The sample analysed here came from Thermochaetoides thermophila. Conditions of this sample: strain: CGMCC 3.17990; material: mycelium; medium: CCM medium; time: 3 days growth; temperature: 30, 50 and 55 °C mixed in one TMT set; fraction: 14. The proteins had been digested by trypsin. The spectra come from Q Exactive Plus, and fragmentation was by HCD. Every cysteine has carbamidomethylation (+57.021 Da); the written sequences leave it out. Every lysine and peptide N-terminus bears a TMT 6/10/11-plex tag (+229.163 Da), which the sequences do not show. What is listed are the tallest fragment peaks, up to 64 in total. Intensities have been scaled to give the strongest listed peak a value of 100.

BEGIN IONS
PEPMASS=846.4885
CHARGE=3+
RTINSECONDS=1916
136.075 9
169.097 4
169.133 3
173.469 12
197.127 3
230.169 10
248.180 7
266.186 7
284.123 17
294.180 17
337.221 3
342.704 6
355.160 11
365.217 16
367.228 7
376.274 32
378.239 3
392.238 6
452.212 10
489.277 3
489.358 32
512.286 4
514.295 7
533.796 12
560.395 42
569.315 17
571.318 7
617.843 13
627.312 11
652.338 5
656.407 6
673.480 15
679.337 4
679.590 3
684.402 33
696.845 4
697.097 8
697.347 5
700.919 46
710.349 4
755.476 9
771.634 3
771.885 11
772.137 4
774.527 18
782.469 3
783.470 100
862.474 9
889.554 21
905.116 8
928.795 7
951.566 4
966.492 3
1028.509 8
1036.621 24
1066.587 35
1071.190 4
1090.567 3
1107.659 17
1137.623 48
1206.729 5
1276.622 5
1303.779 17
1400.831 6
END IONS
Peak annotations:
y(1) +K 376.274
y(2) +I 489.358
y(3) +A 560.395
y(4) +L 673.480
y(5) +T 774.527
y(6) +D 889.554
y(7) +F 1036.621
y(8) +A 1107.659
y(9) +V 1206.729
y(10) +P 1303.779
y(11) +P 1400.831
y(11)++ 700.919
b(1) +H 367.228
b(2) +F 514.295
b(3) +G 571.318
b(4) +L 684.402
b(4)++ 342.704
b(5) +V 783.470
b(5)++ 392.238
b(7) +PA 951.566
b(8) +D 1066.587
b(8)++ 533.796
b(9) +A 1137.623
b(9)++ 569.315
b(10)++ +P 617.843
a(4) 656.407
a(5) 755.476
int. PA 169.097
int. VP-CO 169.133
int. VP 197.127
int. PAD 284.123
int. PPV 294.180
int. PADA 355.160
int. APPV 365.217
int. PADAP 452.212
int. PPVAF 512.286
int. PPVAFD 627.312
whole tag 230.169
Rank 1: HFGLVPADAPPVAFDTLAIK
Assignment confidence: 99%
Other contenders: none in contention
Formula: C115[13C]8H191N25[15N]2O30 | Precursor error: -0.9 ppm | From protein: Glycine cleavage system P protein (CTHT_0010930, G0S0R1) | Location: 469-488 | Order not fixed by the main ion series: P6-A7